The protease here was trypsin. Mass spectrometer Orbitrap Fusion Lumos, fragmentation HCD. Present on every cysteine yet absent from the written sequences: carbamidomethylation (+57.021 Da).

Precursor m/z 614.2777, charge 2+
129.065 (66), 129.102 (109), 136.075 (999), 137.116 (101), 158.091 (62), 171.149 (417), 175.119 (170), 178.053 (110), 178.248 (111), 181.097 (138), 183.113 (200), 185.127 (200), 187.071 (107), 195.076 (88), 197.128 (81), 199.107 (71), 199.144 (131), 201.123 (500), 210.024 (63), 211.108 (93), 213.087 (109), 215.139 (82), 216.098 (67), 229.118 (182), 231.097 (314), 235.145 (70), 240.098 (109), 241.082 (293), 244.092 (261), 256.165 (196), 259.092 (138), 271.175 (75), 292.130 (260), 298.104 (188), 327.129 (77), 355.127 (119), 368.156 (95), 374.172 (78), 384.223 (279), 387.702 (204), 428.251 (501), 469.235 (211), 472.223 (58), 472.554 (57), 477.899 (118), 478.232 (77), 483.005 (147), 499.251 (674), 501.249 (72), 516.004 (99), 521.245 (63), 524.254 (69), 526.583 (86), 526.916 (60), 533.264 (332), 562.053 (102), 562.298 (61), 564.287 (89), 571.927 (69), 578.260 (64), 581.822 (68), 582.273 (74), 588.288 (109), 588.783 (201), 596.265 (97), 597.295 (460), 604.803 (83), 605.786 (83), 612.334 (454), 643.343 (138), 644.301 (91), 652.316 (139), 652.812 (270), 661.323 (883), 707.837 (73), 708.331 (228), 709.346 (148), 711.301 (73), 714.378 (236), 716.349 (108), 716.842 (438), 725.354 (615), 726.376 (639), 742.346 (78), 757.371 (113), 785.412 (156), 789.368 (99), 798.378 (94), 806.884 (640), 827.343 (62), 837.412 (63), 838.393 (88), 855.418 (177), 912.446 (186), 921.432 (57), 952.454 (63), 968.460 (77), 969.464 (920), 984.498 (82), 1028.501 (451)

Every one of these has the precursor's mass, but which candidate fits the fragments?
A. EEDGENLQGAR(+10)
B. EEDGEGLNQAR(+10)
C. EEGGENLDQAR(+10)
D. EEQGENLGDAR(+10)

C, sequence EEGGENLDQAR(+10). The matched b and y ions number 4 for A, 5 for B, 10 for C and 4 for D.

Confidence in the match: confident
Assigned peaks: 185.13: y1; 231.10: a2; 241.08: b2-18; 244.09: internal EGG; 256.17: y2; 259.09: b2; 298.10: b3-18; 355.13: b4-18; 384.22: y3; 499.25: y4; 612.33: y5; 709.35: y6-17; 711.30: b7-18; 726.38: y6; 837.41: y7-18; 838.39: y7-17; 855.42: y7; 912.45: y8; 969.46: y9